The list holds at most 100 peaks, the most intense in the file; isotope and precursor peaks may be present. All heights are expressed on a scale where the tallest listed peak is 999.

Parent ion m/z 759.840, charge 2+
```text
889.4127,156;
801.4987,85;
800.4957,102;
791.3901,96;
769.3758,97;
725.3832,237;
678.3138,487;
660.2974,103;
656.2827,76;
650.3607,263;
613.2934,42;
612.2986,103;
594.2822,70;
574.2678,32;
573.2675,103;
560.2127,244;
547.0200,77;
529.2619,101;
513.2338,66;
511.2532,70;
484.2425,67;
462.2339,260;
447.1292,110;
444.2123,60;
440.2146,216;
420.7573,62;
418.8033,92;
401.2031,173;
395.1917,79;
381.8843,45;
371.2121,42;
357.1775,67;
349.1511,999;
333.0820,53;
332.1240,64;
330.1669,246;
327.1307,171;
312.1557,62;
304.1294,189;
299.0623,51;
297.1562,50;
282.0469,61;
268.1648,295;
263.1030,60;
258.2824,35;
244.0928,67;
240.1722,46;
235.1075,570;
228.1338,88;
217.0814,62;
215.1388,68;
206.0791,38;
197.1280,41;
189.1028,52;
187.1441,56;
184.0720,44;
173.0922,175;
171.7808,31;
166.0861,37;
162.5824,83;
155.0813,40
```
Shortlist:
1. ATLDQTLSELNS[Phospho]F	99%
Chemical formula: C62H100N15O27P
Monoisotopic mass: 1517.6651 Da
Intensity explained: 64%
Backbone bonds with an ion: 7 of 12
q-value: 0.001
Specificity: one end was not made by the enzyme
Peak annotations:
166.0861  y1
333.0820  y2
447.1292  y3
560.2127  y4
173.0922  b2
401.2031  b4
529.2619  b5
235.1075  y2-H3PO4
349.1511  y3-H3PO4
462.2339  y4-H3PO4
678.3138  y6-H3PO4
791.3901  y7-H3PO4
155.0813  b2-H2O
268.1648  b3-H2O
511.2532  b5-H2O
612.2986  b6-H2O
725.3832  b7-H2O
187.1441  internal TL-CO
197.1280  internal TL-H2O
215.1388  internal TL
217.0814  internal SE
228.1338  internal LN
244.0928  internal DQ
282.0469  internal NS[Phospho]
312.1557  internal TLD-H2O
330.1669  internal TLD
357.1775  internal LDQ
444.2123  internal SELN

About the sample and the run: Sample from Carassius carassius. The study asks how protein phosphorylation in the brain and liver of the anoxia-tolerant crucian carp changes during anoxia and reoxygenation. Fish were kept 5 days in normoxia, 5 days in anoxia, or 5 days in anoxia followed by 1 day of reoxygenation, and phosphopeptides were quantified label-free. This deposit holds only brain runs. The sample: material: brain; extract: phosphopeptides (TiO2 enrichment). Proteins were digested with trypsin. The instrument in this experiment was Q Exactive.